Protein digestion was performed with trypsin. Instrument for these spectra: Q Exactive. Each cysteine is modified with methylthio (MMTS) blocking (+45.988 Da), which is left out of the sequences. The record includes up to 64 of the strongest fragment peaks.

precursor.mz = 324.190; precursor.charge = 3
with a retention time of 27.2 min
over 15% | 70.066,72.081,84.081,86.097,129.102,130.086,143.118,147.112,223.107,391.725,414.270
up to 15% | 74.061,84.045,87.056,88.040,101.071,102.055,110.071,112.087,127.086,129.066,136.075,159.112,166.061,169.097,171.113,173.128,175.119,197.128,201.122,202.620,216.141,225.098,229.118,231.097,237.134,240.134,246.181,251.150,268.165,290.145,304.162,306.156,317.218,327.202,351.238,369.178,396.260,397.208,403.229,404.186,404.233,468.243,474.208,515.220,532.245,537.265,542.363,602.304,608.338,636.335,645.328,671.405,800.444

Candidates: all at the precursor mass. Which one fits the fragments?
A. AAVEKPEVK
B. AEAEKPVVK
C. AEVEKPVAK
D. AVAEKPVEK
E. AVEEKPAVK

Select E (AVEEKPAVK).

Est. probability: 99%
Matched peaks:
72.081  imm(V)
143.118  a2
129.102  y1-H2O
84.081  imm(K-NH3)
147.112  y1
130.086  y1-NH3
414.270  y4
391.725  y7-H2O(2+)
70.066  imm(P)
84.045  imm(E-H2O)
171.113  b2
169.097  int PA
268.165  int PAV
102.055  imm(E)
201.122  int VE-CO
246.181  y2
74.061  y1(2+)
636.335  b6-H2O
159.112  y3(2+)
542.363  y5
671.405  y6
317.218  y3
396.260  y4-H2O
327.202  y6-H2O(2+)
229.118  int VE
800.444  y7